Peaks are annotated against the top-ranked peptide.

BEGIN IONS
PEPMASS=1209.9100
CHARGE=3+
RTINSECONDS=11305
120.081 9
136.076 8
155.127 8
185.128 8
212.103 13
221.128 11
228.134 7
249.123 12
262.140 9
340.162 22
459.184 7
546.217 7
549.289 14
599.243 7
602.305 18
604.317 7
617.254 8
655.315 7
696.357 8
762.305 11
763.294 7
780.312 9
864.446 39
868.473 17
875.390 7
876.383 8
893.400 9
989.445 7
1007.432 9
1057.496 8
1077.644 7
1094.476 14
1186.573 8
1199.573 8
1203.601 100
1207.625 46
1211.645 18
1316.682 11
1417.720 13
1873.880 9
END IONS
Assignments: 120.081 [imm(F)], 136.076 [imm(Y)], 212.103 [internal-PN], 228.134 [internal-LN], 262.140 [y2+], 340.162 [internal-PNQ], 459.184 [internal-TDNQ], 546.217 [b5+], 549.289 [y5+], 599.243 [b6-H2O+], 602.305 [y11++], 617.254 [b6+], 696.357 [y6+], 762.305 [b7-H2O+], 763.294 [b7-NH3+], 780.312 [b7+], 864.446 [y8+], 875.390 [b8-H2O+], 893.400 [b8+], 1094.476 [b10+], 1186.573 [y11-NH3+], 1203.601 [y11+], 1316.682 [y12+], 1417.720 [y13+]
Leading candidate: TSQNDAYLNSPSLN(deam)FVTDNQTLPNQPAFSSIDK, very low; alternatively TSQNDAYLNSPSLNFVTDN(deam)QTLPNQPAFSSIDK, very low; alternatively TSQNDAYLNSPSLNFVTDNQTLPNQPAFSSIDK picked at isotope +1, very low; alternatively TSQNDAYLNSPSLNFVTDNQ(deam)TLPNQPAFSSIDK, very low
Source protein: Zinc finger protein 148 (ZNF148, Q9UQR1)

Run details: Source species: Homo sapiens. Sample details: strain: RPE-1; material: cells; time: 8 h chase. Enzymatic digestion was performed using trypsin. Peptides were fragmented with HCD.